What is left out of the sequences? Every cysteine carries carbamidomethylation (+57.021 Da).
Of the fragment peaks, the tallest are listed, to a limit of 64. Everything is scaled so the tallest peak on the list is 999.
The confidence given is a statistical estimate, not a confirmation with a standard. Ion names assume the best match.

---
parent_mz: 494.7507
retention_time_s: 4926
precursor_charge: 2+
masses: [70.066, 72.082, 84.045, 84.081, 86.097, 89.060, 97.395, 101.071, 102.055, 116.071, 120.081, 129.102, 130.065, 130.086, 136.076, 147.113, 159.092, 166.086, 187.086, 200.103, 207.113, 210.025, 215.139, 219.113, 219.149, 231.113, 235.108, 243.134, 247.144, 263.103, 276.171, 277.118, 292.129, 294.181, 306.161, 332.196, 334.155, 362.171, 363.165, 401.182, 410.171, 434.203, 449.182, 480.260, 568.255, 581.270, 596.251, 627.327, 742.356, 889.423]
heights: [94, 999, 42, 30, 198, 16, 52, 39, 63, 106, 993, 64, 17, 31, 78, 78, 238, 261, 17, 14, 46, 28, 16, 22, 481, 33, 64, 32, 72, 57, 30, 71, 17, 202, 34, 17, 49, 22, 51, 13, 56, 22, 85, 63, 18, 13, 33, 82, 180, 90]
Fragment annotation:
72.082 V immonium
84.081 K-NH3 immonium
120.081 F immonium
129.102 y1-H2O
130.086 y1-NH3
147.113 y1
159.092 W immonium
219.149 a2
235.108 int(FD-CO)
247.144 b2
263.103 int(FD)
276.171 y2-H2O
294.181 y2
306.161 int(FW-CO)
334.155 int(FW)
362.171 b3
363.165 y5-NH3^2
410.171 int(FDF)
449.182 int(DFW)
480.260 y3
596.251 int(FDFW)
627.327 y4
742.356 y5
889.423 y6
Rank 1: VFDFWFK (confidence 0.99)
Modified residues: none; Mass error: +1.4 ppm; Intensity explained: 75%; Bond coverage: 6 of 6; From protein: ADF-H domain-containing protein (PLOB_00042993, A0ABN8N3I1); Location: 81-87; Organism: Porites lobata; Termini: one end was not made by the enzyme; Residues the ladder does not order: none

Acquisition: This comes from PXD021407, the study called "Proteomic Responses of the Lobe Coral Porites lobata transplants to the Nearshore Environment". Organism(s): Porites lobata. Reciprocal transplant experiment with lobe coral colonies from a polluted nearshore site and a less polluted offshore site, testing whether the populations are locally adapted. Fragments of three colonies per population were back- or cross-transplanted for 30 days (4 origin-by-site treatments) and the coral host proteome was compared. Experimental condition: material: coral fragment; extract: host S9 post-mitochondrial protein fraction, tryptic digest. The peptides result from digestion with trypsin. Instrument: Q Exactive, HCD.